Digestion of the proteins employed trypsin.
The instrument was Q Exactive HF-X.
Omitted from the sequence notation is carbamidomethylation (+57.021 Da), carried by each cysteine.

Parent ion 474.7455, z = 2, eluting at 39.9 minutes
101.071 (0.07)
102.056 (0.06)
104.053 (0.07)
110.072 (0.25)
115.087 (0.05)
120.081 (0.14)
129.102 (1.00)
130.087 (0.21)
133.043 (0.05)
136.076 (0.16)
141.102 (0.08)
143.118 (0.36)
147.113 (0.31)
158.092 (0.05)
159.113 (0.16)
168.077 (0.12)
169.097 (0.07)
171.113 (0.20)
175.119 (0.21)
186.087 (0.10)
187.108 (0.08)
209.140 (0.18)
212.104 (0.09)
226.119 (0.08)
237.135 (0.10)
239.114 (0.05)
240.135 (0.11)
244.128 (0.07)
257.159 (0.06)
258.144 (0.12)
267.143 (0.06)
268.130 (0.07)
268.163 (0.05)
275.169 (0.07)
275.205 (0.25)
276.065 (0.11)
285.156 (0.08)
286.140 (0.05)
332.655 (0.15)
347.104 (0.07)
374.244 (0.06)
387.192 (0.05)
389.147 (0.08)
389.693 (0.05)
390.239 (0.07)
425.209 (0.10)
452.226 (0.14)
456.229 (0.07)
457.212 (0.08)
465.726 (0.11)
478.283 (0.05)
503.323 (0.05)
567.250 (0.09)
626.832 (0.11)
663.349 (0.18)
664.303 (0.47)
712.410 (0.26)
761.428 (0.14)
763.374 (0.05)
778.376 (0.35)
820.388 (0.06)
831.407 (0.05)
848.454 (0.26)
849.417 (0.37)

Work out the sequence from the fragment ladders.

The precursor m/z of 474.7455 at charge 2+ translates to a neutral mass of 947.476 Da.

y series read C-terminus first; origin at water plus a proton (19.018):
y1 147.113: +128.095 = K
y2 275.205: +128.092 = K
y3 390.239: +115.034 = D
y4 503.323: +113.084 = L/I
y5 663.349: +160.026 = C(+57.02)
y6 778.376: +115.027 = D
y7 849.417: +71.041 = A
The gap from the last y ion to the whole peptide (MH+) is 99.07, which corresponds to V

The b series goes from the N-terminus, and its starting value is a proton (1.007):
b2 171.113: +170.106 = a gap (could be A + V, or G + L/I, in either order)
b3 286.140: +115.027 = D

VADCLDKK matches; calculated mass 947.475 Da. Note that the steps do not separate L from I.

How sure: very strong
Peak labels:
mz,ion
147.11,y1
275.21,y2
390.24,y3
503.32,y4
663.35,y5
778.38,y6
389.69,y6^2+
849.42,y7
425.21,y7^2+
171.11,b2
286.14,b3
129.10,y1-H2O
130.09,y1-NH3
831.41,y7-H2O
268.13,b3-H2O
143.12,a2
258.14,a3
347.10,int. ADC
389.15,int. DCL
133.04,imm(C(cam))